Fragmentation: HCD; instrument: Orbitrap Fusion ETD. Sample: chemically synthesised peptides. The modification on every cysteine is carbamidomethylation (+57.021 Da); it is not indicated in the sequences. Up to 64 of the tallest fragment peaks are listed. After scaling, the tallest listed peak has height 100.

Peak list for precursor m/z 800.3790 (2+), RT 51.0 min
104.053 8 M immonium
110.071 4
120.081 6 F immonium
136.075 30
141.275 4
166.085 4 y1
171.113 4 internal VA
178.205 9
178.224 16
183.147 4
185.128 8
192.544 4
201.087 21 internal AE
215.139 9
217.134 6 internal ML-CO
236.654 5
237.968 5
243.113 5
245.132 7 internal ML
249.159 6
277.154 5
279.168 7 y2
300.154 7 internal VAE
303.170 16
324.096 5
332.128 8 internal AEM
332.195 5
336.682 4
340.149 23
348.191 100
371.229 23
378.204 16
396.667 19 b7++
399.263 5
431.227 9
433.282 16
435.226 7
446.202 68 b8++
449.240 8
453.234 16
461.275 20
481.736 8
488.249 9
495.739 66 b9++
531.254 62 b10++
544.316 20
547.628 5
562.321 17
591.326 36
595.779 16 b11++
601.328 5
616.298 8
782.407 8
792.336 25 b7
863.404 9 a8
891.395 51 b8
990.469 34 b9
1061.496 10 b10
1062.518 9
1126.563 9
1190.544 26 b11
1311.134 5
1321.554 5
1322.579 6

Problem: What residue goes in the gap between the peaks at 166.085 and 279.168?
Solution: Subtraction gives 113.083, which matches the residue mass of leucine or isoleucine (L/I) (113.084).

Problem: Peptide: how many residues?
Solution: A total of 14 residues.

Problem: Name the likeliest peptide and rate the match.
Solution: M[Oxidation]DRSSAQVVAEMLF (almost certain)

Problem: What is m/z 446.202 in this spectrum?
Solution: The signal at m/z 446.202 corresponds to b8++, namely the first 8 residues (MDRSSAQV), charge 2+.